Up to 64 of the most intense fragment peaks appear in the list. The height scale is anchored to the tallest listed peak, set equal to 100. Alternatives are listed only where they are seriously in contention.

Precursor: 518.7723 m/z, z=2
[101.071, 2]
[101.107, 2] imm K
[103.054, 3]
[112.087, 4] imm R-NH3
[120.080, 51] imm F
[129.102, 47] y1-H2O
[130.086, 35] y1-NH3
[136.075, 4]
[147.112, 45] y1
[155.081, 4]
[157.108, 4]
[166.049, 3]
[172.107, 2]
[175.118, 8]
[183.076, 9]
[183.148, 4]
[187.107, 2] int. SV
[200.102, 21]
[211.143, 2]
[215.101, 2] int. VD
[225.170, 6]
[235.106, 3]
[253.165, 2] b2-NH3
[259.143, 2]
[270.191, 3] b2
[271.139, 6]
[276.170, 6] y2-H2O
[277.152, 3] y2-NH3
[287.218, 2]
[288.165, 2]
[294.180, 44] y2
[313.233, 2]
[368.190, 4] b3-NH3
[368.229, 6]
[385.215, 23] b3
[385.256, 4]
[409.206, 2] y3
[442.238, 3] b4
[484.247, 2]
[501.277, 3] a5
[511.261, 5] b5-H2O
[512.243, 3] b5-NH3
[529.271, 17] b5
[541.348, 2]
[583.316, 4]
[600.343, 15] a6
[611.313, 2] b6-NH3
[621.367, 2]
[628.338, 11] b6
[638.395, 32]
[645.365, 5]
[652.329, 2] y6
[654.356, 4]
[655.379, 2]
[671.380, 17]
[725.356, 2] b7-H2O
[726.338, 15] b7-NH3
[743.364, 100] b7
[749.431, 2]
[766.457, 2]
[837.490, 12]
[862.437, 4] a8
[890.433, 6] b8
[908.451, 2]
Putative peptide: RLDGSVDFK - 99%
Elemental formula: C45H73N13O15 | Precursor mass error: -4.7 ppm | Explained intensity: 71% | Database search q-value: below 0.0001 | From protein: Fibrinogen gamma chain (FGG, P02679) | Protein's organism: Homo sapiens | Order not fixed by the main ion series: R1-L2

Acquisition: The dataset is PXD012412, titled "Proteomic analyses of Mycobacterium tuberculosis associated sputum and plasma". The study's record names Mycobacterium tuberculosis and Homo sapiens. Experimental condition: extract: FASP tryptic digest. Digestion of the proteins employed trypsin. Data were collected with HCD fragmentation on Q Exactive.